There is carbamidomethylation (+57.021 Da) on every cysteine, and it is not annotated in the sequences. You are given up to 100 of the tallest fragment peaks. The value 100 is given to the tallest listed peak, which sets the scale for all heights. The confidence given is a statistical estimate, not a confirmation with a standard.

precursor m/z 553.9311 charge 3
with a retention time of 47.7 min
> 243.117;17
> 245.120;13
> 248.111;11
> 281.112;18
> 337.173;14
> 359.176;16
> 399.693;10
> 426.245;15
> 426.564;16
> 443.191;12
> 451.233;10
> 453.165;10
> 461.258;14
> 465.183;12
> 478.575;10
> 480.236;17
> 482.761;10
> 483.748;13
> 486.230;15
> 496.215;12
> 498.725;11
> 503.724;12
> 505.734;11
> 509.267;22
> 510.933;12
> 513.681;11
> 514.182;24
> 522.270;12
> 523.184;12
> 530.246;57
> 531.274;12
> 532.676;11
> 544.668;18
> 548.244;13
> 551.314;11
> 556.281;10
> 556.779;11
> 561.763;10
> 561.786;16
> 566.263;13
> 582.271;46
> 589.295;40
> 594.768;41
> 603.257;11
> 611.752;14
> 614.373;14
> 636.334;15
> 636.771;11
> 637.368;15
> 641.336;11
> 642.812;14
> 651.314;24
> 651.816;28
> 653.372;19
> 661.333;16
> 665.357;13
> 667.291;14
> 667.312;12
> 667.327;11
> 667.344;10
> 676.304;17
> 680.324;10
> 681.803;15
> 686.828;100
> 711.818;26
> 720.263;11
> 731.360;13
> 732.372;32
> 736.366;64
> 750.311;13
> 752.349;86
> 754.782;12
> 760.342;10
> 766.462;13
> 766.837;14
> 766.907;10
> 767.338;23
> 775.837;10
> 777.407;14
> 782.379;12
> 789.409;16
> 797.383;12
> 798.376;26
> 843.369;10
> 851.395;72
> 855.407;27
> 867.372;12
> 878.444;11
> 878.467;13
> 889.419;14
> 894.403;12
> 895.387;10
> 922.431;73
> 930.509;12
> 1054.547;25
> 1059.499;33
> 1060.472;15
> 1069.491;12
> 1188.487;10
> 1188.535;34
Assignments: 359.176: b4, 451.233: internal AIEH, 530.246: y9^2, 589.295: y5, 594.768: y10^2, 651.314: y11^2, 651.816: y11^2+i, 686.828: y12^2, 736.366: y6, 752.349: y13^2, 851.395: y7, 922.431: y8, 1059.499: y9, 1188.535: y10
Candidates, best first:
#1 GVMAIEHADFEGVER | firm
Mods: none
Chemical formula: C71H110N20O24S
Theoretical neutral mass: 1658.7723 Da
Precursor mass error: -0.5 ppm
Bond coverage: 9 of 14
Precursor neutral mass: 1658.771 Da
Residues the ladder does not order: G1-V2, E11-R15

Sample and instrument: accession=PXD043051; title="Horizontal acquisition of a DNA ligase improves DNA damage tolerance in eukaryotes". The biological source of the sample is Adineta vaga. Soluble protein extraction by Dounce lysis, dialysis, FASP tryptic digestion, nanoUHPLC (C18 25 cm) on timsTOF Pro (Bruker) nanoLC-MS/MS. Experimental condition: material: whole animal soluble protein extract. Proteins were digested with trypsin. The data come from timsTOF Pro.